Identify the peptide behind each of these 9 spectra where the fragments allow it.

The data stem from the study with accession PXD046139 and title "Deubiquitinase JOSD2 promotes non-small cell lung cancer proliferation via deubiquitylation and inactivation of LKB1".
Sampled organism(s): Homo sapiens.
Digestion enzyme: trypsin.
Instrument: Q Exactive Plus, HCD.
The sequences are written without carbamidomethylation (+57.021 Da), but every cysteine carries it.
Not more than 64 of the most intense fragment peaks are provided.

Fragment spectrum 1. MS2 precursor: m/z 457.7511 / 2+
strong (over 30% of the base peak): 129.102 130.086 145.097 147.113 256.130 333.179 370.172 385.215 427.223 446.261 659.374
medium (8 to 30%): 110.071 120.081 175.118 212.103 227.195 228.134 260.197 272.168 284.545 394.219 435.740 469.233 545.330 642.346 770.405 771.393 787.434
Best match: [+26.0157]-TQNVLGEK (probable)
Modifications: an acetaldehyde adduct on the N-terminus; Explained intensity: 67%; Protein match: Small ribosomal subunit protein uS3 (RPS3, P23396); Residues: 55-62
Peak annotations: y(1)-H2O (129.102); y(1)-NH3 (130.086); y(1) (147.113); a(2) (228.134); b(2) (256.130); y(3) (333.179); b(3) (370.172); y(7)-H2O++ (385.215); y(7)++ (394.219); y(4) (446.261); y(5) (545.330); y(6)-NH3 (642.346); y(6) (659.374); y(7)-NH3 (770.405); y(7) (787.434)

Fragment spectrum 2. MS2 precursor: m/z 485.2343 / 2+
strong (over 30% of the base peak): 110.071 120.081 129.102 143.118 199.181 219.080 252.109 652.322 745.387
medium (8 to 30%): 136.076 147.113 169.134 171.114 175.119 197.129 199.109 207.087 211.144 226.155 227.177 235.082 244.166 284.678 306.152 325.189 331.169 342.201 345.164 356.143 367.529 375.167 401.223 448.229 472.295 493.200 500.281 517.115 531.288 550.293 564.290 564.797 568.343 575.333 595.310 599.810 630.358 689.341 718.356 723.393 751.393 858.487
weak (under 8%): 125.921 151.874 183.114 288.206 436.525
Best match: HNPVFGVMS[-18.0106] (probable)
Modifications: dehydration on S9; Explained intensity: 36%
Peak annotations: imm(H) (110.071); imm(F) (120.081); y(2) (219.080); b(2)-NH3 (235.082); b(2) (252.109); y(4) (375.167); b(4) (448.229); b(5) (595.310); b(6) (652.322); y(7) (718.356); a(7) (723.393); b(7) (751.393)

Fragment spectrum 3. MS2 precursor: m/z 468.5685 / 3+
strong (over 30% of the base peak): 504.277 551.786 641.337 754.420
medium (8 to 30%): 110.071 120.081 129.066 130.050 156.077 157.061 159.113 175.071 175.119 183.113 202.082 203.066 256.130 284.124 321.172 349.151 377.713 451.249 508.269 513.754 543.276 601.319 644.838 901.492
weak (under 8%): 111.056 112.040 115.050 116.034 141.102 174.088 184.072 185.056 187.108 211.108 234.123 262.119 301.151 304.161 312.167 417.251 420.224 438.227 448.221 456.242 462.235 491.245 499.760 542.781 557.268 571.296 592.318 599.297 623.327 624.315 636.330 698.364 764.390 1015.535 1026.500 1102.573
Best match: N[+0.9840]SVSNFLHSLER (probable); else NSVSNFLHSLER selected as M+1 (unlikely)
Either deamidation, or the instrument picked a heavier isotope.
Modifications: deamidation on N1; Explained intensity: 82%; Protein match: Acetyl-CoA carboxylase 1 (ACACA, Q13085); Residues: 646-657
Peak annotations, taking the likeliest candidate: imm(H) (110.071); imm(F) (120.081); internal SV-CO (159.113); internal SN-CO (174.088); a(2) (175.071); y(1) (175.119); internal SN-H2O (184.072); b(2)-H2O (185.056); internal SV (187.108); internal SN (202.082); b(2) (203.066); internal NF-CO (234.123); internal NF (262.119); b(3)-H2O (284.124); internal VSN (301.151); y(2) (304.161); y(5)-H2O++ (312.167); y(5)++ (321.172); internal SNF (349.151); y(6)++ (377.713); y(3) (417.251); internal VSNF (448.221); y(7)++ (451.249); internal SNFL (462.235); y(8)-NH3++ (499.760); y(4) (504.277); y(8)++ (508.269); y(9)-H2O++ (542.781); y(9)-NH3++ (543.276); y(9)++ (551.786); y(10)-H2O++ (592.318); y(10)++ (601.319); y(5)-H2O (623.327); y(5)-NH3 (624.315); y(11)-NH3++ (636.330); y(5) (641.337); y(11)++ (644.838); y(6) (754.420); y(7) (901.492); y(8) (1015.535); y(9) (1102.573)

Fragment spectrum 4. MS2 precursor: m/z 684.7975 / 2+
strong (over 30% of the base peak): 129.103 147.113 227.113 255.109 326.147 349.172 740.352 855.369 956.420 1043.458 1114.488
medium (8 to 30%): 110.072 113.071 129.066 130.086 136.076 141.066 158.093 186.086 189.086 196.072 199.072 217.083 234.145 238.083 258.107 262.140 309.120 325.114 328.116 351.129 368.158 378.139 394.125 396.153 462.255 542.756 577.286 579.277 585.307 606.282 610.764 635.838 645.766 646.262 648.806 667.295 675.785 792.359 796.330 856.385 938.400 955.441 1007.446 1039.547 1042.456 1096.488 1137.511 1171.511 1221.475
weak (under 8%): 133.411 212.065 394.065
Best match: [+26.0157]-NNASTDYDLSDK (likely)
Peak annotations: a(1) (113.071); y(1)-H2O (129.103); y(1)-NH3 (130.086); imm(Y) (136.076); b(1) (141.066); y(1) (147.113); internal NA-CO (158.093); internal NA (186.086); internal ST (189.086); internal TD-H2O (199.072); internal TD (217.083); a(2) (227.113); b(2)-NH3 (238.083); b(2) (255.109); y(2) (262.140); b(3)-NH3 (309.120); b(3) (326.147); y(3) (349.172); internal DYD (394.125); b(4)-NH3 (396.153); y(4) (462.255); y(5) (577.286); prec-H2O++ (675.785); y(6) (740.352); y(7) (855.369); y(8)-H2O (938.400); y(8) (956.420); y(9) (1043.458); y(10)-H2O (1096.488); y(10) (1114.488)

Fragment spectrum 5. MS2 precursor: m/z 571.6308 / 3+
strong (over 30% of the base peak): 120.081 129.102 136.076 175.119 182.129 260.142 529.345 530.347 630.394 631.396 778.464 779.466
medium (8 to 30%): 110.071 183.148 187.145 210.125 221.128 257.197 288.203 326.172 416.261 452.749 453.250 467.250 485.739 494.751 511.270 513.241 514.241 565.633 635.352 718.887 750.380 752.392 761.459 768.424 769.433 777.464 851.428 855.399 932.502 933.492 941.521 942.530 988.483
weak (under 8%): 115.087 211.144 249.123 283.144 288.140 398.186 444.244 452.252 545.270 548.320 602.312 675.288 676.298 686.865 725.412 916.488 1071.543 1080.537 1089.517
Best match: no confident match

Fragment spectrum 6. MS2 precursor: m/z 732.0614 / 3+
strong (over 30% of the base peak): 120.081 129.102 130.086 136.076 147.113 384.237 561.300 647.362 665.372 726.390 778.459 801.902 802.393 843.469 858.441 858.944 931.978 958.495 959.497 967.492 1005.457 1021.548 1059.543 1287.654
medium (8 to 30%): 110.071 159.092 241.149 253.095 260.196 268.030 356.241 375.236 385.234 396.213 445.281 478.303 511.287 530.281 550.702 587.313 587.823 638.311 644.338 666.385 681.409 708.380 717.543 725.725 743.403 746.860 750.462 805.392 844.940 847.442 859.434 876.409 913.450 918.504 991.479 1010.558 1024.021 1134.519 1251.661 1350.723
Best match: RGAVPPSIQDLTDHDLFAIK selected as M+1 (confident)
Modifications: none; Explained intensity: 66%; Protein match: Splicing factor, arginine/serine-rich 19 (SCAF1, Q9H7N4); Residues: 683-702
Peak annotations: imm(H) (110.071); imm(F) (120.081); y(1)-H2O (129.102); y(1)-NH3 (130.086); y(1) (147.113); b(5)++ (241.149); internal DH (253.095); y(2) (260.196); a(4) (356.241); b(4) (384.237); internal LFAI (445.281); y(4) (478.303); y(9)++ (530.281); internal PPSIQD (638.311); y(11)++ (644.338); b(7)-H2O (647.362); b(7) (665.372); prec-H2O+++ (725.725); a(8) (750.462); b(8) (778.459); b(15)++ (801.902); y(7) (843.469); b(16)++ (858.441); b(16)++ 13C (858.944); b(17)++ (931.978); y(8) (958.495); y(8) 13C (959.497); b(18)++ (967.492); b(10) (1021.548); b(19)++ (1024.021); y(9) (1059.543); y(11) (1287.654); b(13) (1350.723)

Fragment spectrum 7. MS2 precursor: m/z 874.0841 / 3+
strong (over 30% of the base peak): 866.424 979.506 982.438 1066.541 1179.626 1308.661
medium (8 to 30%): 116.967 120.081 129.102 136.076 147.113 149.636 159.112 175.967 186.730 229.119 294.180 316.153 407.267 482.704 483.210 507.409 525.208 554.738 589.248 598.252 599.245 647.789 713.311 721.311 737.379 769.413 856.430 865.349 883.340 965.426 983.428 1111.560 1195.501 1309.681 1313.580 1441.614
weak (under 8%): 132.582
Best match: N[+0.9840]GNHTPSSSVGSSVEISLENSELFK (probable); else NGN[+0.9840]HTPSSSVGSSVEISLENSELFK (unlikely)
These differ only in where the modification sits.
Modifications: deamidation on N1; Explained intensity: 71%; Protein match: Cell division cycle-associated protein 2 (CDCA2, Q69YH5); Residues: 847-871
Peak annotations, taking the likeliest candidate: imm(F) (120.081); y(1)-H2O (129.102); y(1) (147.113); internal VE (229.119); y(2) (294.180); y(3) (407.267); b(10)-H2O++ (482.704); b(10)-NH3++ (483.210); b(5) (525.208); b(12)-H2O++ (554.738); b(13)-H2O++ (598.252); b(14)-H2O++ (647.789); b(15)++ (721.311); y(6) (737.379); b(9)-H2O (865.349); y(7) (866.424); b(9) (883.340); y(8) (979.506); b(10) (982.438); y(9) (1066.541); y(10) (1179.626); b(13)-H2O (1195.501); y(11) (1308.661); b(15) (1441.614)

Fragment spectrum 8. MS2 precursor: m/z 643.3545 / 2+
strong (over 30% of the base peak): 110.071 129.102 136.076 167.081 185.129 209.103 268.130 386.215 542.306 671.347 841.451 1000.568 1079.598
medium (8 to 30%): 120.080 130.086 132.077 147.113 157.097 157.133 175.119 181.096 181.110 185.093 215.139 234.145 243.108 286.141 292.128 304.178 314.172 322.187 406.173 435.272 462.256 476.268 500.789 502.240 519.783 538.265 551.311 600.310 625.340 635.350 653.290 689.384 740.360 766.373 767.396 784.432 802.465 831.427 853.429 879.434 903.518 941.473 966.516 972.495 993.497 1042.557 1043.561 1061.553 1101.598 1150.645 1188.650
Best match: PSTPTINVLESK (confident)
Modifications: none; Explained intensity: 33%; Protein match: Histone-lysine N-methyltransferase EZH2 (EZH2, Q15910); Residues: 365-376
Peak annotations: y(1)-H2O (129.102); y(1)-NH3 (130.086); y(1) (147.113); a(2) (157.097); b(2)-H2O (167.081); b(2) (185.093); y(2) (234.145); b(3)-H2O (268.130); b(3) (286.141); y(4) (476.268); y(9)++ (500.789); y(10)-H2O++ (542.306); y(10)++ (551.311); y(6) (689.384); y(7) (802.465); y(8) (903.518); y(9) (1000.568); y(11) (1188.650)

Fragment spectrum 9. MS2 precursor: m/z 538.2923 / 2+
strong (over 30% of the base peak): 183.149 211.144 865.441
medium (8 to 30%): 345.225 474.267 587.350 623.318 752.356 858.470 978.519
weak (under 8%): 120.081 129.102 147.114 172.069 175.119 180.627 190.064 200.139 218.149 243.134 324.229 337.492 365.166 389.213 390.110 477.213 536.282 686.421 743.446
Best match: PILESFGNAK (confident)
Modifications: none; Explained intensity: 73%; Peptide ends: one end was not made by the enzyme
Peak annotations: imm(F) (120.081); y(1)-H2O (129.102); y(1) (147.114); a(2) (183.149); y(2)-H2O (200.139); b(2) (211.144); y(2) (218.149); internal LE (243.134); b(3) (324.229); y(4) (389.213); y(5) (536.282); y(6) (623.318); y(7) (752.356); y(8) (865.441); y(9) (978.519)